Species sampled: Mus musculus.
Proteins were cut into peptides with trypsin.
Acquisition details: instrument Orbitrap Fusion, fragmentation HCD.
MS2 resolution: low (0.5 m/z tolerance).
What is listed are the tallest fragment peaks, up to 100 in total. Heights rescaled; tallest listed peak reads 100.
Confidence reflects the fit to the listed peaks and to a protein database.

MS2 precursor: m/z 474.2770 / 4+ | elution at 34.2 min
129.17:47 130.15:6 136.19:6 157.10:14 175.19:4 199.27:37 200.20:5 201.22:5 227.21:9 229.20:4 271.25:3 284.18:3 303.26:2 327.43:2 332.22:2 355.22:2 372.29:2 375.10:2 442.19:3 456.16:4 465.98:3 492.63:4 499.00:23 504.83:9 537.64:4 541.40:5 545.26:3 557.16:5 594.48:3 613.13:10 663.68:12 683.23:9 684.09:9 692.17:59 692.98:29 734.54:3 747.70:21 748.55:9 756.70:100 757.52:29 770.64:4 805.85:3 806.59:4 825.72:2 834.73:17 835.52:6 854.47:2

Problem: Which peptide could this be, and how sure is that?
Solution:
1) LLGVEGTTLREALTHRK	very high

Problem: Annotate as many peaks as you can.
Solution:
- 129.17: y1-H2O
- 199.27: a2
- 227.21: b2
- 271.25: y4++
- 284.18: b3
- 303.26: y2
- 504.83: y13+++
- 541.40: y4
- 613.13: y10++
- 663.68: y11++
- 683.23: y12-H2O++ or y12-NH3++
- 692.17: y12++
- 747.70: y13-H2O++
- 756.70: y13++
- 834.73: y15++
- 854.47: y7